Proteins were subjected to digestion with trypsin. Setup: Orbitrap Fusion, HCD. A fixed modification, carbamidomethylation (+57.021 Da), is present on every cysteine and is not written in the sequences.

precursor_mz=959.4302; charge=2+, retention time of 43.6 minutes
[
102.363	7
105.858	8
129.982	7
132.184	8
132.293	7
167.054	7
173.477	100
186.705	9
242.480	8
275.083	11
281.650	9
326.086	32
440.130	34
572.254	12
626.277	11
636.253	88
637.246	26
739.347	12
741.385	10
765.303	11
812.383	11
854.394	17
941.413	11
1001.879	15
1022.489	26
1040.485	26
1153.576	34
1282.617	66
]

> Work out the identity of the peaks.
int. NC = 275.08, y2 = 326.09, y3 = 440.13, y5-CH4SO = 572.25, b6 = 626.28, y5 = 636.25, y6 = 765.30, b8 = 854.39, b9 = 941.41, b10-H2O = 1022.49, b10 = 1040.49, b11 = 1153.58, b12 = 1282.62

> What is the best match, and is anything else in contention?
GSIHACLDSVIEPVNCM(+15.99) (confidence 0.99)

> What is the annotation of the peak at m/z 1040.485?
The peak at m/z 1040.485 is assigned to b10, which represents the first 10 residues (GSIHACLDSV), charge 1+.

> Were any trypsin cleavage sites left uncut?
None present.